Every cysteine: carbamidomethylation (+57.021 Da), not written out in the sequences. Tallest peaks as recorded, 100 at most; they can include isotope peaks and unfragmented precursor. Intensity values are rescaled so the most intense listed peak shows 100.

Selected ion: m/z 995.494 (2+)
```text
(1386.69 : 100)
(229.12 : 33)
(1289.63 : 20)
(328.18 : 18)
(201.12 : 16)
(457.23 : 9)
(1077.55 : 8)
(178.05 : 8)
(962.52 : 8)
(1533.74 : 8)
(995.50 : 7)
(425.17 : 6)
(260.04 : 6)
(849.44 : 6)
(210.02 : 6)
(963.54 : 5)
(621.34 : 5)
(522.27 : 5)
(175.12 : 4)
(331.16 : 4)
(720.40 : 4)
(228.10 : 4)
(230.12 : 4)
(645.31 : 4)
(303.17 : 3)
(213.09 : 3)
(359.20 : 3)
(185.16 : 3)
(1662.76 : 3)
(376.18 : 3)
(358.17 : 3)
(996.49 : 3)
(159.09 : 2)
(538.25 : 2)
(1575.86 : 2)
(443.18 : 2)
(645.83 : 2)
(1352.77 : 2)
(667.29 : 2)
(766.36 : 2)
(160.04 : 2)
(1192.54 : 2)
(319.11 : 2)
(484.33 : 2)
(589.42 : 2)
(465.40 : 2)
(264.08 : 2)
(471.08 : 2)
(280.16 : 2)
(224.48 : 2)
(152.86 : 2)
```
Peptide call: DLVEFPPDDIEVVYSPR (prob. 0.99)
Modified residues: none
Molecular formula: C91H136N20O30
Theoretical neutral mass: 1988.9731 Da
Share of listed intensity explained: 74%
Cleavages seen: 13 of 16
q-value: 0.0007
From protein: Dedicator of cytokinesis protein 7 (Dock7, Q8R1A4)
Position in protein: 78-94
Order taken from the database: D1-L2, P7-D8, S15-P16
Ions assigned: 175.12 y1 | 201.12 a2 | 213.09 int PD | 229.12 b2 | 230.12 b2 isotope | 328.18 b3 | 359.20 y3 | 376.18 int VEF | 425.17 int PPDD | 457.23 b4 | 522.27 y4 | 621.34 y5 | 645.31 y11^2 | 667.29 int PPDDIE | 720.40 y6 | 849.44 y7 | 962.52 y8 | 1077.55 y9 | 1289.63 y11 | 1386.69 y12 | 1533.74 y13

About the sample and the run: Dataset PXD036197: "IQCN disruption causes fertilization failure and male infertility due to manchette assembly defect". Biological source: Mus musculus. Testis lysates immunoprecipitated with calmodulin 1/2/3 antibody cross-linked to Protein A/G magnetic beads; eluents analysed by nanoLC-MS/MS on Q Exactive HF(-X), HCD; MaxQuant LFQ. Sample details: strain: C57BL/6J; material: testis; time: 8 weeks of age; extract: calmodulin immunoprecipitation eluate. Proteins were subjected to digestion with trypsin. Mass spectrometer used: Q Exactive HF. Multiply charged fragments may be listed at their singly charged m/z, since the data were charge-deconvoluted.